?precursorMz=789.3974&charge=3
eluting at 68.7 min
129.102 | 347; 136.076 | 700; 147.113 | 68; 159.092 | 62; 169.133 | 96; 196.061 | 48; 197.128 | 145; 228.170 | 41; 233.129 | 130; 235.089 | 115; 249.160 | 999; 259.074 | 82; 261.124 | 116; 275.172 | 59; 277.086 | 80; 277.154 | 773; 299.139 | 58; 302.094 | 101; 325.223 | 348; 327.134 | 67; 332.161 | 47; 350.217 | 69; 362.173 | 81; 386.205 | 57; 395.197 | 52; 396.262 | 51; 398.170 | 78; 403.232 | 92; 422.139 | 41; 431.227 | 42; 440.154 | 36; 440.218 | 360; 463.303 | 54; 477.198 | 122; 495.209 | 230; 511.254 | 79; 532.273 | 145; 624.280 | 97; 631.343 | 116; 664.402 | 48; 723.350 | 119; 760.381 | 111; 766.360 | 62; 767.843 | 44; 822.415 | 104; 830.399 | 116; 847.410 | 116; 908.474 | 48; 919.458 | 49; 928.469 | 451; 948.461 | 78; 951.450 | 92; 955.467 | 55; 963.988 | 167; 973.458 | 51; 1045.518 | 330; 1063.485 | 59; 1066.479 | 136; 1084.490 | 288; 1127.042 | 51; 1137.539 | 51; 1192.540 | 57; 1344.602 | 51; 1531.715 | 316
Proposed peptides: {"IYYAPVKPLEEDTSEVEQQK": "very strong, 99%"}
Mods: none | Molecular formula: C106H164N24O37 | Calculated monoisotopic mass: 2365.1689 Da | Share of listed intensity explained: 73% | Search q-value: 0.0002
Annotated peaks:
147.113 y1
275.172 y2
403.232 y3
532.273 y4
631.343 y5
760.381 y6
847.410 y7
948.461 y8
1063.485 y9
1192.540 y10
1531.715 y13
766.360 y13^2+
830.399 y14^2+
928.469 y16^2+
963.988 y17^2+
1045.518 y18^2+
1127.042 y19^2+
277.154 b2
440.218 b3
511.254 b4
129.102 y1-H2O
386.205 y3-NH3
919.458 y16-H2O^2+
955.467 y17-NH3^2+
249.160 a2
169.133 int PV-CO
197.128 int PV
228.170 int VK
299.139 int YY-CO
325.223 int PVK
327.134 int YY
332.161 int YAP
396.262 int APVK
398.170 int YYA
431.227 int YAPV
664.402 int PVKPLE
136.076 immonium Y
Further peaks fit a co-eluting peptide: EM[+15.9949]YWEVVSSDTSK/2 at m/z 788.84, with b2 277.086, y6 624.280, y7 723.350, y8 822.415, y10 1137.539

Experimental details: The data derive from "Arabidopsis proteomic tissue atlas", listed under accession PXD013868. The material is from Arabidopsis thaliana. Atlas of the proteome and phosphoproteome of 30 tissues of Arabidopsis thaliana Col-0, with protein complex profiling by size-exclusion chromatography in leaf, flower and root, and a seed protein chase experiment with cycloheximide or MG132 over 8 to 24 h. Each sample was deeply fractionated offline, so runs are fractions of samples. Sample conditions: strain: Columbia-0; genotype: wild type. Peptides were produced with trypsin as the protease. The peptide ions were fragmented by HCD; the mass spectrometer was Q Exactive HF.